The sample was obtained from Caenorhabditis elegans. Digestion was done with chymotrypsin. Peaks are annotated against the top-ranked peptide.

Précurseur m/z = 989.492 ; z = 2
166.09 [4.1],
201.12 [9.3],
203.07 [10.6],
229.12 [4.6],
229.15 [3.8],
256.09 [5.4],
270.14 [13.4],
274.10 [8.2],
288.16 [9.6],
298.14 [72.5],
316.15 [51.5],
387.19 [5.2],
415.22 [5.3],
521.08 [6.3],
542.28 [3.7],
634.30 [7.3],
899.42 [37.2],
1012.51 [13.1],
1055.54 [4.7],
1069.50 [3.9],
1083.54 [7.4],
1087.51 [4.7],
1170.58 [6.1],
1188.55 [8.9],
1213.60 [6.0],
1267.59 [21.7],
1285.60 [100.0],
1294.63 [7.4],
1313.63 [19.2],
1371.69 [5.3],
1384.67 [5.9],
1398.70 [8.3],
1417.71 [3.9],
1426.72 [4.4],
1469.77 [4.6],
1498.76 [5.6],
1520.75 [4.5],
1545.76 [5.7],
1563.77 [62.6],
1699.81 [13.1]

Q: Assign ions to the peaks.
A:
* 166.09 = y1
* 201.12 = internal SI
* 203.07 = b2
* 229.12 = internal DI
* 256.09 = internal ASD-H2O
* 270.14 = internal PTA
* 274.10 = internal ASD
* 288.16 = a3
* 298.14 = b3-H2O
* 316.15 = b3
* 387.19 = internal IASD
* 415.22 = b4
* 542.28 = b11 2+
* 1055.54 = a11
* 1083.54 = b11
* 1294.63 = y12
* 1313.63 = b13
* 1426.72 = b14
* 1545.76 = y15-H2O
* 1563.77 = y15
* 1699.81 = b17

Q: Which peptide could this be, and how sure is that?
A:
#1 DSIVPTAGREGTEIASDIF (almost certain, 99%)

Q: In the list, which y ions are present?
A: y1, y12 and y15.

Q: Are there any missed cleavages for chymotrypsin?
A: Missed cleavages: none.

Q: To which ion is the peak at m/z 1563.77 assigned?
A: At m/z 1563.77 the ion is y15, which denotes the last 15 residues (PTAGREGTEIASDIF), charge 1+.